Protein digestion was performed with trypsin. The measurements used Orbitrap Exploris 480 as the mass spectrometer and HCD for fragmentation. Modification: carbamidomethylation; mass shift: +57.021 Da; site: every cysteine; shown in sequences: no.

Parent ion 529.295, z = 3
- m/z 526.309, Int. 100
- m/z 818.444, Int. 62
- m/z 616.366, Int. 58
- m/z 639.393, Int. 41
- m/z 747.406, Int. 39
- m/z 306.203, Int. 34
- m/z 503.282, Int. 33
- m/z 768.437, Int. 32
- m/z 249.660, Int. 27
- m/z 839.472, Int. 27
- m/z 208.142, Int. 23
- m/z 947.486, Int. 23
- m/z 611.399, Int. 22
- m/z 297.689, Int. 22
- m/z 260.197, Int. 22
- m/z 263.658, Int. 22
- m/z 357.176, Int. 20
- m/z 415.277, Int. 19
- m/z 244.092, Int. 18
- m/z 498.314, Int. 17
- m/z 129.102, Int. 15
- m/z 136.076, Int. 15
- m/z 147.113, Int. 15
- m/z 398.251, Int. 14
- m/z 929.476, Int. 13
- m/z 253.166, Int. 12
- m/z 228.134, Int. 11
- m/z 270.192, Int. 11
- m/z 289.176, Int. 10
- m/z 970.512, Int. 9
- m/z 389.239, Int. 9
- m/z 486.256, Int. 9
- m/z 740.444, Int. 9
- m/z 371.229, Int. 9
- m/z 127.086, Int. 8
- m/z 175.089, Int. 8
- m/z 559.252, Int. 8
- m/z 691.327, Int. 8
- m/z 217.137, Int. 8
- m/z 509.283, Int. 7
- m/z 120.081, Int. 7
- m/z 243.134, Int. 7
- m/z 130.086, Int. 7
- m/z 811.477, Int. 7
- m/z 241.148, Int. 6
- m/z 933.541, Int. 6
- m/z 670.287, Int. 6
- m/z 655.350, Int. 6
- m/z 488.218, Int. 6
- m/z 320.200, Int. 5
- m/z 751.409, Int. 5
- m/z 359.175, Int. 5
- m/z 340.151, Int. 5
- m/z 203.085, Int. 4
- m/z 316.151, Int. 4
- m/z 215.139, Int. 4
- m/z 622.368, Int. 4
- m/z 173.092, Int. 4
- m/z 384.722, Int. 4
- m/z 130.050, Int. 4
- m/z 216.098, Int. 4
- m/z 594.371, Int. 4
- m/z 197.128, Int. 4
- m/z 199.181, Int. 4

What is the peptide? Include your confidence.
LRQQLEAMLNELK
Confidence: near certain

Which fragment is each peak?
127.09 b2-NH3++, 129.10 y1-H2O, 130.09 y1-NH3, 147.11 y1, 175.09 internal AM-CO, 203.09 internal AM, 215.14 internal LE-CO, 216.10 internal NE-CO, 228.13 internal LN, 243.13 internal LE, 244.09 internal NE, 253.17 b2-NH3, 260.20 y2, 263.66 b4++, 270.19 b2, 320.20 b5++, 357.18 internal LNE, 359.18 internal MLN, 371.23 y3-H2O, 384.72 b6++, 389.24 y3, 398.25 b3, 486.26 y4-NH3, 488.22 internal MLNE, 498.31 a4, 503.28 y4, 509.28 b4-NH3, 526.31 b4, 611.40 a5, 616.37 y5, 622.37 b5-NH3, 639.39 b5, 740.44 a6, 747.41 y6, 751.41 b6-NH3, 768.44 b6, 811.48 a7, 818.44 y7, 839.47 b7, 929.48 y8-H2O, 947.49 y8, 970.51 b8

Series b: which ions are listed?
b2, b3, b4, b5, b6, b7 and b8.

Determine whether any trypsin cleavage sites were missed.
1 (after R2).